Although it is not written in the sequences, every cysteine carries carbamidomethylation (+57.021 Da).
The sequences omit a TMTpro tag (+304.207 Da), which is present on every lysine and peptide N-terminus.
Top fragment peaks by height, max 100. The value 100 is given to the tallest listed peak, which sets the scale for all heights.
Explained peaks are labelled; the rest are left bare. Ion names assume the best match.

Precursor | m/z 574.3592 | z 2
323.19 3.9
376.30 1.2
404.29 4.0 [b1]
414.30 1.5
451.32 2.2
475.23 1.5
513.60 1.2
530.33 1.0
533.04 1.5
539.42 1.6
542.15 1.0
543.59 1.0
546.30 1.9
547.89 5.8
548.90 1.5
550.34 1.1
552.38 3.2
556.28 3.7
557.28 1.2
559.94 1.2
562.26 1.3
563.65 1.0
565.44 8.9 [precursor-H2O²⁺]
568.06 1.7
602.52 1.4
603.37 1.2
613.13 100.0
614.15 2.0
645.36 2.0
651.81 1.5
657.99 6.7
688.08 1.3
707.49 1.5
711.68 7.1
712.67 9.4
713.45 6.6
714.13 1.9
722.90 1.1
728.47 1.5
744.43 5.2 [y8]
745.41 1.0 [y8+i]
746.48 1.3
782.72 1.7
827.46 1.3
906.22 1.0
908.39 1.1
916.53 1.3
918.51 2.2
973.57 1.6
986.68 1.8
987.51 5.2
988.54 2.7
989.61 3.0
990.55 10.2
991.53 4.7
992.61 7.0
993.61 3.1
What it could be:
* VAAVTVAGR (high)
Mods: only the fixed ones
Formula: C44[13C]7H91N13[15N]2O14
Calculated mass: 1146.7045 Da
Error: -0.6 ppm
Matched intensity: 8%
Bond coverage: 1 of 8
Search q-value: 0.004

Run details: The analysed material came from Homo sapiens. Conditions of this sample: strain: HEK293; material: streptavidin pulldown of cell lysate; extract: biotinylated proteins (BASU proximity labelling, streptavidin enrichment); mixed conditions: ZIKV sfRNA-BoxB or control RNA motif, Zika virus or mock infection. The proteins were cleaved with trypsin. Acquired on Q Exactive HF with CID. Expect fragment mass errors of up to 0.5 m/z.